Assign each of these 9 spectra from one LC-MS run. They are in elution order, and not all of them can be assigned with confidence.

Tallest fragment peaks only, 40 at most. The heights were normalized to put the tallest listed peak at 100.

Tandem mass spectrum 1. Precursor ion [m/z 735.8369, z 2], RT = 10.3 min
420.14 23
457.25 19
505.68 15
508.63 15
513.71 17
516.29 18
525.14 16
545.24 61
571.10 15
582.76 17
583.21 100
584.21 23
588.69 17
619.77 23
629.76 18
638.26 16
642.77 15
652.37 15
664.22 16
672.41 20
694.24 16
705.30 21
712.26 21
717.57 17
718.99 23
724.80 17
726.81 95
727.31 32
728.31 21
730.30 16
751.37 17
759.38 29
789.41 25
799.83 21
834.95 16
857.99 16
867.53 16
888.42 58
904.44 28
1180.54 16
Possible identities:
1. SSQK[GG]TIEYEGTN	moderate, 80%
Explained peaks:
420.14 23 y4
457.25 19 ?
505.68 15 ?
508.63 15 ?
513.71 17 ?
516.29 18 ?
525.14 16 ?
545.24 61 b4
571.10 15 ?
582.76 17 ?
583.21 100 y5
584.21 23 y5 isotope
588.69 17 ?
619.77 23 ?
629.76 18 ?
638.26 16 ?
642.77 15 ?
652.37 15 ?
664.22 16 ?
672.41 20 ?
694.24 16 y6-H2O
705.30 21 ?
712.26 21 y6
717.57 17 ?
718.99 23 ?
724.80 17 ?
726.81 95 p-H2O^2
727.31 32 ?
728.31 21 ?
730.30 16 ?
751.37 17 ?
759.38 29 b6
789.41 25 ?
799.83 21 ?
834.95 16 ?
857.99 16 ?
867.53 16 ?
888.42 58 b7
904.44 28 ?
1180.54 16 b9

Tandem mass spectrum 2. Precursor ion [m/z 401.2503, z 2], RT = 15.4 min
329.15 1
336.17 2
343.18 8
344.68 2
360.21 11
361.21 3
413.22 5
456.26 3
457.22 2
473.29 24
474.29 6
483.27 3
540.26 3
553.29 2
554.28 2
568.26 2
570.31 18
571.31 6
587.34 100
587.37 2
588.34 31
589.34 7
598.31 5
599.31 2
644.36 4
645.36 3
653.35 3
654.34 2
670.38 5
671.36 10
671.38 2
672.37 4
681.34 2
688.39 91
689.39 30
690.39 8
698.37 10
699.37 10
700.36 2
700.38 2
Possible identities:
1. TLKVQGR	low, 55%
Explained peaks:
329.15 1 ?
336.17 2 ?
343.18 8 b3
344.68 2 ?
360.21 11 y3
361.21 3 y3 isotope
413.22 5 ?
456.26 3 ?
457.22 2 ?
473.29 24 ?
474.29 6 ?
483.27 3 ?
540.26 3 ?
553.29 2 ?
554.28 2 ?
568.26 2 ?
570.31 18 b5
571.31 6 b5 isotope
587.34 100 y5
587.37 2 ?
588.34 31 ?
589.34 7 ?
598.31 5 ?
599.31 2 ?
644.36 4 ?
645.36 3 ?
653.35 3 ?
654.34 2 ?
670.38 5 ?
671.36 10 ?
671.38 2 ?
672.37 4 ?
681.34 2 ?
688.39 91 ?
689.39 30 ?
690.39 8 ?
698.37 10 ?
699.37 10 ?
700.36 2 ?
700.38 2 ?

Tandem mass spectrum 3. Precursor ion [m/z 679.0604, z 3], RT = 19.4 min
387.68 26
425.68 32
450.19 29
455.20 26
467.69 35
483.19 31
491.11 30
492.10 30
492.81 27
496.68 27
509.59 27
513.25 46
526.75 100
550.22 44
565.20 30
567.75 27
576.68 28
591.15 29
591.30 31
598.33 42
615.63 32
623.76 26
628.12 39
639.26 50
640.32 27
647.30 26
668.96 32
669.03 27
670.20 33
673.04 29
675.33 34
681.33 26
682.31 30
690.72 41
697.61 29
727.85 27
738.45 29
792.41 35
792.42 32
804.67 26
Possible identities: no confident match

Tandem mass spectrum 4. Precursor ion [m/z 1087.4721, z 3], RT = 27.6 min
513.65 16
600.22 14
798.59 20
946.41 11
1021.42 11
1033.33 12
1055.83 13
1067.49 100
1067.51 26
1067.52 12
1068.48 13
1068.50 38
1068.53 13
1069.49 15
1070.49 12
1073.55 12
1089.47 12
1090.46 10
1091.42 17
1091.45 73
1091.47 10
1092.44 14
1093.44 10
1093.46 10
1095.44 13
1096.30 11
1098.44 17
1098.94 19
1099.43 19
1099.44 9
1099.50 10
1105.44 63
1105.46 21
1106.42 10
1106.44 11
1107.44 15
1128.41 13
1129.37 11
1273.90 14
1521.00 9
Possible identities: no confident match

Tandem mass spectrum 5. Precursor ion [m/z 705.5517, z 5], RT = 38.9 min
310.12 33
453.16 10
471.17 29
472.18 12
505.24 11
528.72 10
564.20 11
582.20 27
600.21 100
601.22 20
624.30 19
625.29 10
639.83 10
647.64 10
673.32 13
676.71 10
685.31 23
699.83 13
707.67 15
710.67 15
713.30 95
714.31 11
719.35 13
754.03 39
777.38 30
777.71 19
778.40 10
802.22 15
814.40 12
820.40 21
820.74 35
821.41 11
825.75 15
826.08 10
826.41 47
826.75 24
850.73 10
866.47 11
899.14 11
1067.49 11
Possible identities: none found

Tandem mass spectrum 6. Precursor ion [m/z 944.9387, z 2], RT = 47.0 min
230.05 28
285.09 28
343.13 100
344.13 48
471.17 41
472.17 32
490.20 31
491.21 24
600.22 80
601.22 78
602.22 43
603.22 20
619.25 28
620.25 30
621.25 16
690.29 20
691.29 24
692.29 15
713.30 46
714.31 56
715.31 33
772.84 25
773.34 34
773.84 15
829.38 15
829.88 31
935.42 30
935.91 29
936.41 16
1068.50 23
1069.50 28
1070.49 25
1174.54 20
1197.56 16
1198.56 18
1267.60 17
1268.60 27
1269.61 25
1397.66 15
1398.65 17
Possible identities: no peptide assigned

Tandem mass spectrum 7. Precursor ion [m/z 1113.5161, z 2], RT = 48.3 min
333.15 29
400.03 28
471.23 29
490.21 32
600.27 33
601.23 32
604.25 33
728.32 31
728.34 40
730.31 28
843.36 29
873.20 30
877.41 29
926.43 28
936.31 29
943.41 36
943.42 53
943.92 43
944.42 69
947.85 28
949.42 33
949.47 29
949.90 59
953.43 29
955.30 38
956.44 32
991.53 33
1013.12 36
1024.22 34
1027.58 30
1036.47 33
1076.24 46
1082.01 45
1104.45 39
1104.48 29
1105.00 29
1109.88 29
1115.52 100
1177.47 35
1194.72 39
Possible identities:
1. AGGLTAEQAENEVIDM[Oxidation]FTTGR	low, 60%
Explained peaks:
333.15 29 y3
400.03 28 b5
471.23 29 b6
490.21 32 ?
600.27 33 b7
601.23 32 ?
604.25 33 ?
728.32 31 y6 or b8
728.34 40 ?
730.31 28 ?
843.36 29 y7
873.20 30 ?
877.41 29 ?
926.43 28 ?
936.31 29 ?
943.41 36 ?
943.42 53 ?
943.92 43 ?
944.42 69 ?
947.85 28 ?
949.42 33 ?
949.47 29 ?
949.90 59 ?
953.43 29 ?
955.30 38 ?
956.44 32 y8
991.53 33 ?
1013.12 36 ?
1024.22 34 ?
1027.58 30 ?
1036.47 33 ?
1076.24 46 ?
1082.01 45 ?
1104.45 39 p-H2O^2
1104.48 29 ?
1105.00 29 ?
1109.88 29 ?
1115.52 100 ?
1177.47 35 ?
1194.72 39 ?

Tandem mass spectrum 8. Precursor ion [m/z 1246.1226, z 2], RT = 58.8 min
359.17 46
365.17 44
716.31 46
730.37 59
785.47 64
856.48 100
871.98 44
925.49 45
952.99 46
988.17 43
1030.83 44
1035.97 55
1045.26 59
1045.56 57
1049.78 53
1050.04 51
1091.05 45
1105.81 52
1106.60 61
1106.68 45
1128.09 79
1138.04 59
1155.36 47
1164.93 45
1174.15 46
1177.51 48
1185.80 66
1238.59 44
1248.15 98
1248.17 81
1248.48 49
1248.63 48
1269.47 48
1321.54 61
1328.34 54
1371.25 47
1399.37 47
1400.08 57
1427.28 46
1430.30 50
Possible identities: unknown

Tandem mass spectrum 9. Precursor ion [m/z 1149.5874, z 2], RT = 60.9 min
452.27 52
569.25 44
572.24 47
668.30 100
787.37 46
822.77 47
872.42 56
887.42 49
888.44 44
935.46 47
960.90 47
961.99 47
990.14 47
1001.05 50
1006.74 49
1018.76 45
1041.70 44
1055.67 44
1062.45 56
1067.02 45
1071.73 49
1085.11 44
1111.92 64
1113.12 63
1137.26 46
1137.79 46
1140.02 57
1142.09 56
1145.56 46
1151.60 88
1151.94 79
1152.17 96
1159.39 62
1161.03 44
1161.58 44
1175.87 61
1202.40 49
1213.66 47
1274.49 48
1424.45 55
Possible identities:
1. APLIGFC[Carbamidomethyl]GAPWTLFVYASEAK	very low, 20%
2. TGQAPGFTYTDANKNKGITWK	very low, 20%
The evidence is split between these peptides.
Explained peaks for the leading candidate:
452.27 52 b5
569.25 44 ?
572.24 47 ?
668.30 100 y6
787.37 46 ?
822.77 47 ?
872.42 56 ?
887.42 49 b9
888.44 44 ?
935.46 47 ?
960.90 47 ?
961.99 47 ?
990.14 47 ?
1001.05 50 ?
1006.74 49 ?
1018.76 45 ?
1041.70 44 ?
1055.67 44 ?
1062.45 56 ?
1067.02 45 ?
1071.73 49 ?
1085.11 44 ?
1111.92 64 ?
1113.12 63 ?
1137.26 46 ?
1137.79 46 ?
1140.02 57 ?
1142.09 56 ?
1145.56 46 ?
1151.60 88 ?
1151.94 79 ?
1152.17 96 ?
1159.39 62 ?
1161.03 44 ?
1161.58 44 ?
1175.87 61 ?
1202.40 49 ?
1213.66 47 ?
1274.49 48 ?
1424.45 55 ?

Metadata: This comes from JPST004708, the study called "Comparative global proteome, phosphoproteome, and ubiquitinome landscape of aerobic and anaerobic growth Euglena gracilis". Sampled organism(s): Euglena gracilis. Guanidine lysis, reduction/alkylation, methanol/chloroform precipitation, Trypsin/Lys-C digestion; K-epsilon-GG peptide immunoaffinity enrichment; nanoElute 2 LC with timsTOF HT, 60 min DDA, FragPipe search. Sample details: strain: NIES-48; material: cells; treatment: anaerobic (sealed, dark, no shaking, 2 days); medium: nitrogen-free modified Cramer-Myers medium pH 3.5; extract: K-epsilon-GG ubiquitin remnant peptide enrichment; method: timsTOF HT, 60 min gradient, DDA. The peptides result from digestion with trypsin. MS2 resolution: low (0.5 m/z tolerance).